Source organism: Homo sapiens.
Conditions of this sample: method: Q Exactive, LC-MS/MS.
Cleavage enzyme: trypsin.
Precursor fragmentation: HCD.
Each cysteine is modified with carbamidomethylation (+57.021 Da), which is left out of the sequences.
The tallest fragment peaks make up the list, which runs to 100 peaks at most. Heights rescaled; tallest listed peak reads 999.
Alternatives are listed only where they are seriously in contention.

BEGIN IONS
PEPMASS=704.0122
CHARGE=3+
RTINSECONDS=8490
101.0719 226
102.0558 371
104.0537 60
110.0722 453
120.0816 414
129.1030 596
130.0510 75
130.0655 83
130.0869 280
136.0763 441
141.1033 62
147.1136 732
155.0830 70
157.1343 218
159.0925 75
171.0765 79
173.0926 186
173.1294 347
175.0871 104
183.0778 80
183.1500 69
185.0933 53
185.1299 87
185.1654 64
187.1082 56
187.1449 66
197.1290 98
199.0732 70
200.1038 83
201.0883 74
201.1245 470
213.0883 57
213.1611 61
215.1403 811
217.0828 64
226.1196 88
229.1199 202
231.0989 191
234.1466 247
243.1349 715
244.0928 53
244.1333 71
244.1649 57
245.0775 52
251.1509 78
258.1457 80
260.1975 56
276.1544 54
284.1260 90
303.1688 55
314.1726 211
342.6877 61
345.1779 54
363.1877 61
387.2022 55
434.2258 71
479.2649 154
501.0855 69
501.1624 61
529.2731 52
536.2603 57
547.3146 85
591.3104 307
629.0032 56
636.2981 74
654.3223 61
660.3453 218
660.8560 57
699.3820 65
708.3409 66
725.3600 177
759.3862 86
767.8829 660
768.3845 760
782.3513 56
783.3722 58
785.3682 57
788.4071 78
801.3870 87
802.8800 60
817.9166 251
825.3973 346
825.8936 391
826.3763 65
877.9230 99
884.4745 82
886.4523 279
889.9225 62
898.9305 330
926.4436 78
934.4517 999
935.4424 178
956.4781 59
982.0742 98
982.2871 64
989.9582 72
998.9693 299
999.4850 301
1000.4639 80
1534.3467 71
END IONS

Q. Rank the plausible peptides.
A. {"LEAFN(+0.98)SRYEDLSHLAESK": 0.99}

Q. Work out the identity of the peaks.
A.
  102.06 imm. E
  110.07 imm. H
  120.08 imm. F
  129.10 y1-18
  130.09 y1-17
  136.08 imm. Y
  147.11 y1
  157.13 internal LA-28
  173.09 y3-18(2+)
  173.13 internal LS-28
  183.08 internal EA-18
  185.13 internal LA
  199.07 internal ES-18
  201.09 internal EA
  201.12 internal LS
  215.14 a2
  217.08 internal ES
  229.12 internal DL
  234.15 y2
  243.13 b2
  245.08 internal ED
  251.15 internal HL
  314.17 b3
  342.69 y6(2+)
  345.18 y3-18
  363.19 y3
  434.23 y4
  547.31 y5
  767.88 y13(2+)
  768.38 y13(2+) iso1
  782.35 b13(2+)
  801.39 b7-18
  825.40 y14(2+)
  825.89 y14(2+) iso1
  889.92 y15-18(2+)
  898.93 y15(2+)
  934.45 y16(2+)
  989.96 y17-18(2+)
  998.97 y17(2+)